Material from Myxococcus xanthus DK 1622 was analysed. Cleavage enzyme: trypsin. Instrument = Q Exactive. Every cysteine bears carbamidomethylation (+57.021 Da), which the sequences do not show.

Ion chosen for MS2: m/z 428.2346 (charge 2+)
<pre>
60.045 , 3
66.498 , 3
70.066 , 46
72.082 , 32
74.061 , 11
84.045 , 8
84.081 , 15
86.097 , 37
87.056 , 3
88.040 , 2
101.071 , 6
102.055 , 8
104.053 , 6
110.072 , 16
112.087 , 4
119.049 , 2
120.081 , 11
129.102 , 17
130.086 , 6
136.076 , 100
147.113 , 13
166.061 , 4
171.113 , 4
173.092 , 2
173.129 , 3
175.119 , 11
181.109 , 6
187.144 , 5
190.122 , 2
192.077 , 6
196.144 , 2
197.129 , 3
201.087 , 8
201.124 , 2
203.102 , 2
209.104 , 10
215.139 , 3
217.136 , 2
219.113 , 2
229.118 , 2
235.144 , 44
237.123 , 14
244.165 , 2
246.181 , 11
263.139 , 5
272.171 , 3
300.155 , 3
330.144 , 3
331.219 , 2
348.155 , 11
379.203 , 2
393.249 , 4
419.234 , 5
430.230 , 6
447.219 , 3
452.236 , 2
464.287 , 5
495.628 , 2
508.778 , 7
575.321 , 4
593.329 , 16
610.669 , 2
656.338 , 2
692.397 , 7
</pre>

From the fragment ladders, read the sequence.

For precursor m/z 428.2346 and charge 2+: neutral mass 854.455 Da.

y ions: C-terminus first, starting mass water plus a proton (19.018):
y1 147.113: +128.095 = K
y2 246.181: +99.068 = V
y3 393.249: +147.068 = F
y4 464.287: +71.038 = A
y5 593.329: +129.042 = E
y6 692.397: +99.068 = V
MH+ exceeds the last y ion by 163.06, corresponding to Y

So the match is YVEAFVK, and its mass works out to 854.454 Da.

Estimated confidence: 99%
Peak annotations: 136.076 imm Y | 235.144 a2 | 72.082 imm V | 129.102 y1-H2O | 593.329 y5 | 84.081 imm K-NH3 | 147.113 y1 | 348.155 int(EAF) | 120.081 imm F | 246.181 y2 | 201.087 int(EA) | 102.055 imm E | 84.045 imm E-H2O | 692.397 y6 | 130.086 y1-NH3 | 263.139 b2 | 464.287 y4 | 575.321 y5-H2O | 393.249 y3 | 300.155 int(VEA) | 330.144 int(EAF-H2O) | 219.113 int(AF) | 229.118 int(VE) | 173.092 int(EA-CO) | 201.124 int(VE-CO)